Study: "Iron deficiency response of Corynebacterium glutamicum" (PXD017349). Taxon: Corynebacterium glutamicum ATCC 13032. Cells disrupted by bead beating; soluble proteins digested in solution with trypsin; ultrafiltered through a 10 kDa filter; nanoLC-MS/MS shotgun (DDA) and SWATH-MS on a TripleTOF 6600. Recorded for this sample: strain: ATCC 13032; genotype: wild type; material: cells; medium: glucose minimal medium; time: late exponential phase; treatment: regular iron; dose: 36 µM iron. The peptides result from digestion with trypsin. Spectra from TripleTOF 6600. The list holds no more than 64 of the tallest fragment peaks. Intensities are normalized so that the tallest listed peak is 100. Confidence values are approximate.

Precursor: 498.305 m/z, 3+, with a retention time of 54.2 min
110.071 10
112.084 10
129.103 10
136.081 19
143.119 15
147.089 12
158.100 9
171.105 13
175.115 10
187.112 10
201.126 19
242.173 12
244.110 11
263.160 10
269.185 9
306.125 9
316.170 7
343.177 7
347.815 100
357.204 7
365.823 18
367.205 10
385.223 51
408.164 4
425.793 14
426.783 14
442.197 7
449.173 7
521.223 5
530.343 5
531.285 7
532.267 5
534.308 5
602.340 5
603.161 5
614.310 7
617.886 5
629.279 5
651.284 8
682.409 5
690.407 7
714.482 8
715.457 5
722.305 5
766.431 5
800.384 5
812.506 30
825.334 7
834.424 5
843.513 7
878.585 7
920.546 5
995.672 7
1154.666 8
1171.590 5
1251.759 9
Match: LGAPSVRPVAVITGR
Certainty: 90%
PTMs: none; Calculated monoisotopic mass: 1491.8885 Da; Share of listed intensity explained: 10%; Backbone bonds with an ion: 4 of 14; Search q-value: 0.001; Source protein: DUF4032 domain-containing protein (Cgl2462, Q8NMV2); Protein's organism: Corynebacterium glutamicum; Measured neutral mass: 1491.893 Da; Residues the ladder does not order: G2-A3, P4-R7, V9-R15
Matched peaks: [(812.506, "y8"), (143.119, "a2"), (1251.759, "y12"), (690.407, "y14 2+"), (715.457, "y7")]